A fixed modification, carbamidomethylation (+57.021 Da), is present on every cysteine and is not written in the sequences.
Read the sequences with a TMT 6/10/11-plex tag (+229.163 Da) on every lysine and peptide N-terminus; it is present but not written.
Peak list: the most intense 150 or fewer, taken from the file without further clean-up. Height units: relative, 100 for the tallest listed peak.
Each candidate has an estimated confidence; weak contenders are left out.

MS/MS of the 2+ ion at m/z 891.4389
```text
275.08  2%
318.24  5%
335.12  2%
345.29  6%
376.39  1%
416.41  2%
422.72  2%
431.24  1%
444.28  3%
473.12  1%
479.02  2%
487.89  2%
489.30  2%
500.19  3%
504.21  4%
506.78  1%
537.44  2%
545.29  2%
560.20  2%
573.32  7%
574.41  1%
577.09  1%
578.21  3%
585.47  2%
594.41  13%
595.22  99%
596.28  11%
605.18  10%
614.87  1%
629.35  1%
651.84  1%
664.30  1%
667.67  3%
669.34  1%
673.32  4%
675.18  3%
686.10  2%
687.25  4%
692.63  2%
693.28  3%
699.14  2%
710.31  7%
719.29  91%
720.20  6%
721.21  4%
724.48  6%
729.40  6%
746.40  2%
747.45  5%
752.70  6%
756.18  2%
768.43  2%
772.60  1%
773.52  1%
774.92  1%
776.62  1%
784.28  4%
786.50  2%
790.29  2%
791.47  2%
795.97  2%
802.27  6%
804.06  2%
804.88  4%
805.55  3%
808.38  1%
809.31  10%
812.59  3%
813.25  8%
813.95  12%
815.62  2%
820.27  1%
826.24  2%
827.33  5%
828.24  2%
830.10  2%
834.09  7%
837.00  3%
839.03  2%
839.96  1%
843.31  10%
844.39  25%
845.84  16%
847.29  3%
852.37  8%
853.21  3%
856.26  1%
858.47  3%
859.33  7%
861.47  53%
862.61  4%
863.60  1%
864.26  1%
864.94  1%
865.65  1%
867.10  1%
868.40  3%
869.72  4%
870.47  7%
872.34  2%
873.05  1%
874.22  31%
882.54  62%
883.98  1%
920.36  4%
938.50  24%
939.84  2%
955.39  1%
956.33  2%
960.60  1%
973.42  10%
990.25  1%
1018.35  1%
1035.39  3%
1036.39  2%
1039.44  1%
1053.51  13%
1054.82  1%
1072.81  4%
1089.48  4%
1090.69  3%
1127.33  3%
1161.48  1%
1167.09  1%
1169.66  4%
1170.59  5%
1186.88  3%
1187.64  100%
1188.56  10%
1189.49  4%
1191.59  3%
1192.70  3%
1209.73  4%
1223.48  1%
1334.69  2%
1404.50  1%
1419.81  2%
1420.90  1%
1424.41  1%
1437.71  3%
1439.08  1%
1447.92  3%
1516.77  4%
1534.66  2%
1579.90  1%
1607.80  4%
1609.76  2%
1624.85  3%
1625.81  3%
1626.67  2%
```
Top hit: DVERDEVDFICR
Match probability: 99%
Elemental formula: C72[13C]4H121N20[15N]O26S; Precursor error: +0.9 ppm; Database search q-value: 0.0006; Taxon: Paratrimastix pyriformis; Precursor neutral mass: 1780.863 Da
Peak annotations: 335.12 y2, 595.22 y4, 710.31 y5, 809.31 y6, 938.50 y7, 1053.51 y8, 605.18 y9++, 1437.71 y11, 719.29 y11++, 345.29 b1, 444.28 b2, 573.32 b3, 729.40 b4, 844.39 b5, 973.42 b6, 1187.64 b8, 594.41 b8++, 1334.69 b9, 1607.80 b11, 578.21 y4-NH3, 693.28 y5-NH3, 920.36 y7-H2O, 1035.39 y8-H2O, 1191.59 y9-H2O, 827.33 b5-NH3, 1169.66 b8-H2O, 1170.59 b8-NH3, 545.29 a3, 882.54 precursor-H2O++, 574.41 b3 isotope, 596.28 y4 isotope, 828.24 b5-NH3 isotope, 1188.56 b8 isotope, 1192.70 y9-H2O isotope

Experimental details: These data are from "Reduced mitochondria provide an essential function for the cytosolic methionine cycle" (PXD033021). Material from Paratrimastix pyriformis was analysed. Conditions of this sample: material: cells; tmt channels: differential centrifugation subcellular fractions (LOPIT). The digestion used trypsin. The measurements used Orbitrap Fusion as the mass spectrometer and CID for fragmentation. Fragments were measured at unit resolution, so match them within 0.5 m/z.